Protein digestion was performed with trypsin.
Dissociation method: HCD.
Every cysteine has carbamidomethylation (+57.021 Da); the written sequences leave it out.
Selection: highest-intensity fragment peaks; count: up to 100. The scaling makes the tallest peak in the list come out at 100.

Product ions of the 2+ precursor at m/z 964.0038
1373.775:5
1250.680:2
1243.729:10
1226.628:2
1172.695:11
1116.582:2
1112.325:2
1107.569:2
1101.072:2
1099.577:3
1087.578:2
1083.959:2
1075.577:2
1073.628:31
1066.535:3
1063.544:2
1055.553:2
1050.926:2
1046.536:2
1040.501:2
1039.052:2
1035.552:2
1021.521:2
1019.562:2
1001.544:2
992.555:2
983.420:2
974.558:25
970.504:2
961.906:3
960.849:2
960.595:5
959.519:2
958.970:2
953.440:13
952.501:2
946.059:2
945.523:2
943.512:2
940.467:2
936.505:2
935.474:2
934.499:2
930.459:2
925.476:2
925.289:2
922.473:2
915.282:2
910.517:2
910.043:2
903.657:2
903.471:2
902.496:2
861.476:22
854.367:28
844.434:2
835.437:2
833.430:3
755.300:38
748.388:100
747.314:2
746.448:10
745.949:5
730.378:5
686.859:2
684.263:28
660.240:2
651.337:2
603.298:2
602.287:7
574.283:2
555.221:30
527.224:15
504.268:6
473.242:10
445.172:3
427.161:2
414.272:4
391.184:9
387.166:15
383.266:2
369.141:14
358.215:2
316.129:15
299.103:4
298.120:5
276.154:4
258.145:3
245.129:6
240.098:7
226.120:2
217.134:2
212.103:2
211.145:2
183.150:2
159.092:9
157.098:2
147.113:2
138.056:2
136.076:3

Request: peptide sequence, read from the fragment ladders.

The precursor sits at m/z 964.0038 with charge 2+, so the neutral mass is 1925.993 Da.

Here is the y series, read from the C-terminus and starting from water plus a proton (19.018):
y1 147.113: +128.095 = K
y2 276.154: +129.041 = E
y3 391.184: +115.030 = D
y4 504.268: +113.084 = L/I
y5 651.337: +147.069 = F
y6 748.388: +97.051 = P
y7 861.476: +113.088 = L/I
y8 974.558: +113.082 = L/I
y9 1073.628: +99.070 = V
y10 1172.695: +99.067 = V
y11 1243.729: +71.034 = A
Whole peptide (MH+) minus the last y ion: 683.27 = a gap (residues unknown)

The b ions, taken from the N-terminus, build up from a proton (1.007):
b? 240.098: +239.091 = a gap (residues unknown)
b? 369.141: +129.043 = E
b? 555.221: +186.080 = W
b? 684.263: +129.042 = E
b? 755.300: +71.037 = A
b? 854.367: +99.067 = V
b? 953.440: +99.073 = V
b? 1066.535: +113.095 = L/I

So far the sequence reads <gap 239.091>EWEAVVLLPFLDEK, with masses in place of the unread parts. Read L as L or I.

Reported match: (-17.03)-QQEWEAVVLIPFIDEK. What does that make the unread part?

Gap 239.091 -> (-17.03)-QQ (239.091)
Its calculated mass is 1925.977 Da, and the precursor gives 1925.993.

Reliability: probable
Explained peaks: 147.11: y1 +K, 276.15: y2 +E, 391.18: y3 +D, 504.27: y4 +I, 651.34: y5 +F, 748.39: y6 +P, 861.48: y7 +I, 974.56: y8 +L, 1073.63: y9 +V, 1172.70: y10 +V, 1243.73: y11 +A, 240.10: b2 +(-17.03)-QQ, 369.14: b3 +E, 555.22: b4 +W, 684.26: b5 +E, 755.30: b6 +A, 854.37: b7 +V, 953.44: b8 +V, 1066.54: b9 +L, 258.15: y2-H2O, 730.38: y6-H2O, 212.10: a2, 527.22: a4, 183.15: internal IP-CO, 211.15: internal IP, 217.13: internal PF-CO, 245.13: internal PF, 298.12: internal EW-H2O, 316.13: internal EW, 358.22: internal IPF, 383.27: internal AVVL, 387.17: internal WEA, 427.16: internal EWE-H2O, 445.17: internal EWE, 473.24: internal PFID, 602.29: internal PFIDE, 159.09: immonium W